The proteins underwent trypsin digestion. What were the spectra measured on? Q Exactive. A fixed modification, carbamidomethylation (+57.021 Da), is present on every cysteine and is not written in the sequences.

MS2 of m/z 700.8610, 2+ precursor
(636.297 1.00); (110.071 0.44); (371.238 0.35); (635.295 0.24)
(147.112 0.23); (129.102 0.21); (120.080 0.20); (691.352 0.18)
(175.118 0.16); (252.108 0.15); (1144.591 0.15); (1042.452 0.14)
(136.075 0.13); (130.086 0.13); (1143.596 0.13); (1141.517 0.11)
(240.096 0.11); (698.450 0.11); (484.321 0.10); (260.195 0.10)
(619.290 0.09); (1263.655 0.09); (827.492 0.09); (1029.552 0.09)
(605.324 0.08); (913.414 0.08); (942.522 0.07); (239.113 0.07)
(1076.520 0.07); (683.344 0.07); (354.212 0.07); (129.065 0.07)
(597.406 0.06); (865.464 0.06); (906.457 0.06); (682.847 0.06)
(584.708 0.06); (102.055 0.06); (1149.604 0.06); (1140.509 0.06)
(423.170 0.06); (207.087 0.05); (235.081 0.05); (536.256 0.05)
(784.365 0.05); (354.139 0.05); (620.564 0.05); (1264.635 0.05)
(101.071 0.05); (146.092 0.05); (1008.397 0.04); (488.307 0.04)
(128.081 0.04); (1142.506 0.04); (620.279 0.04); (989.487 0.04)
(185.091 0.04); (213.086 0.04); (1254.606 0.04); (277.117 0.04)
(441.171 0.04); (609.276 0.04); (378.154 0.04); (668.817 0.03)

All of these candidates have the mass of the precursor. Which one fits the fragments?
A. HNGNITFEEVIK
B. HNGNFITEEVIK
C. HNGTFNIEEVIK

The answer is A. b and y ions with a match: 14 for A, 12 for B and 11 for C.

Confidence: 0.99
Identified fragments:
147.11: y1
260.20: y2
488.31: y4
865.46: y7
1149.60: y10
1263.66: y11
252.11: b2
423.17: b4
536.26: b5
784.37: b7
913.41: b8
1042.45: b9
1141.52: b10
1254.61: b11
129.10: y1-H2O
130.09: y1-NH3
235.08: b2-NH3
619.29: b6-H2O
620.28: b6-NH3
102.06: imm. E
110.07: imm. H
120.08: imm. F